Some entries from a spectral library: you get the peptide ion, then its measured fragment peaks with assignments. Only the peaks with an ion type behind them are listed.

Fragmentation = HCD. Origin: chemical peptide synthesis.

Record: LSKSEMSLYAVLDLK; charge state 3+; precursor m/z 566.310
129.102	134	y1-H2O
136.076	589	imm Y
173.128	74	a2
201.123	123	b2
207.113	70	internal YA-CO
235.108	103	internal YA
260.197	237	y2
375.223	123	y3
411.242	182	y7 2+
438.729	58	b8 2+
488.308	303	y4
587.376	568	y5
658.414	999	y6
676.332	128	b6
745.353	195	b7-H2O
763.366	369	b7
792.419	72	y14 2+
821.477	749	y7
858.438	121	b8-H2O
876.449	420	b8
934.562	59	y8
1110.555	57	b10
How sure: almost certain